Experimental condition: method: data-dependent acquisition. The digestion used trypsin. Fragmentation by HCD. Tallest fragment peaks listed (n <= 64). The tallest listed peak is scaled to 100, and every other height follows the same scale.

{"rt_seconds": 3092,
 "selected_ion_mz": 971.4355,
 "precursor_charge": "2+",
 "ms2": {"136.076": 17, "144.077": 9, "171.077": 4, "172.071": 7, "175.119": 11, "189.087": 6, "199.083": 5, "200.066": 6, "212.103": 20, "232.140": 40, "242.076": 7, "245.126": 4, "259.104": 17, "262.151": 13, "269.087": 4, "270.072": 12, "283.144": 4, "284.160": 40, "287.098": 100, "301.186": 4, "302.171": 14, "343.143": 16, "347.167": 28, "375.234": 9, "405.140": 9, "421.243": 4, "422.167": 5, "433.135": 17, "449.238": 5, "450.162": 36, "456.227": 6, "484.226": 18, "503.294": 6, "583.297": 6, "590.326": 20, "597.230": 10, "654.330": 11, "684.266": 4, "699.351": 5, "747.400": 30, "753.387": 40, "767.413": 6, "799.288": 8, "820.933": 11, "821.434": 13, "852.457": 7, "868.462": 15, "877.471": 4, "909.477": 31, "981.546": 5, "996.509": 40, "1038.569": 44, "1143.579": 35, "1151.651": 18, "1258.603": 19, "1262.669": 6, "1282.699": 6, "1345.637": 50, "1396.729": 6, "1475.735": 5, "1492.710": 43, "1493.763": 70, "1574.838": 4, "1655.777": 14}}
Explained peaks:
175.119: y1
262.151: y2
375.234: y3
503.294: y4
590.326: y5
753.387: y6
852.457: y7
909.477: y8
996.509: y9
1143.579: y10
1258.603: y11
1345.637: y12
1492.710: y13
1655.777: y14
172.071: b1
287.098: b2
450.162: b3
597.230: b4
684.266: b5
799.288: b6
245.126: y2-NH3
269.087: b2-H2O
270.072: b2-NH3
433.135: b3-NH3
144.077: a1
259.104: a2
422.167: a3
136.076: Imm-Y
Candidates:
  [Carbamidomethyl]-NDYFSDFSGVYSQISR [0.80]
Precursor neutral mass: 1940.856 Da